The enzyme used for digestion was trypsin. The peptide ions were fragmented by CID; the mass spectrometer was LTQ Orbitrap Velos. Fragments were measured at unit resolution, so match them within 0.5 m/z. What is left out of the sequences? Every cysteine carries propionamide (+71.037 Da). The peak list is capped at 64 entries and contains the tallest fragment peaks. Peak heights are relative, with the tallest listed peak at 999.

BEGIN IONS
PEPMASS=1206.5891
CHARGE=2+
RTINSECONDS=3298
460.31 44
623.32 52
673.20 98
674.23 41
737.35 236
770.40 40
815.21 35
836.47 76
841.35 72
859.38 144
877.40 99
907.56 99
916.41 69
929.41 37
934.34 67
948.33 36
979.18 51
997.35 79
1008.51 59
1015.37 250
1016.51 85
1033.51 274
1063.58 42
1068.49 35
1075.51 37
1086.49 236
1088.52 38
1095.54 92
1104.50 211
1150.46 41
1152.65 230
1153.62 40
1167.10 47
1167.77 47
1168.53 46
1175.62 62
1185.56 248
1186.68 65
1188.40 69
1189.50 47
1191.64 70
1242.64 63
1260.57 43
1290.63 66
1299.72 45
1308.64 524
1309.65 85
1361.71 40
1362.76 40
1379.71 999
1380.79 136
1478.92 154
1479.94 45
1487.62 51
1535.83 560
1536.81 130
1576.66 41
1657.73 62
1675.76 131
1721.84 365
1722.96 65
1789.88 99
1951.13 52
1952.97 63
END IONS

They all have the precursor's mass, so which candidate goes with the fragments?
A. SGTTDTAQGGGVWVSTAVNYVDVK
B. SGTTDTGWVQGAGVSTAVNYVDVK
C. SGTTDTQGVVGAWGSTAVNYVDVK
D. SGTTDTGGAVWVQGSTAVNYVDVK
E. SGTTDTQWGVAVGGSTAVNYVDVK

Option E.

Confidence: firm
Fragment assignments:
m/z 460.31: y4+
m/z 623.32: y5+
m/z 737.35: y6+
m/z 836.47: y7+
m/z 907.56: y8+
m/z 1008.51: y9+
m/z 1095.54: y10+
m/z 1152.65: y11+
m/z 1308.64: y13+
m/z 1379.71: y14+
m/z 1478.92: y15+
m/z 1535.83: y16+
m/z 1721.84: y17+
m/z 1951.13: y19+
m/z 877.40: b8+
m/z 934.34: b9+
m/z 1033.51: b10+
m/z 1104.50: b11+
m/z 1260.57: b13+
m/z 1576.66: b17+
m/z 1675.76: b18+
m/z 1789.88: b19+
m/z 1952.97: b20+
m/z 1191.64: y12-H2O+
m/z 1290.63: y13-H2O+
m/z 1361.71: y14-H2O+
m/z 1362.76: y14-NH3+
m/z 673.20: b7-H2O+
m/z 859.38: b8-H2O+
m/z 916.41: b9-H2O+
m/z 1015.37: b10-H2O+
m/z 1086.49: b11-H2O+
m/z 1185.56: b12-H2O+
m/z 1242.64: b13-H2O+
m/z 1299.72: b14-H2O+
m/z 1487.62: b16-H2O+
m/z 1657.73: b18-H2O+
m/z 1175.62: a12+
m/z 1153.62: y11+ isotope
m/z 1309.65: y13+ isotope
m/z 1380.79: y14+ isotope
m/z 1479.94: y15+ isotope
m/z 1536.81: y16+ isotope
m/z 1722.96: y17+ isotope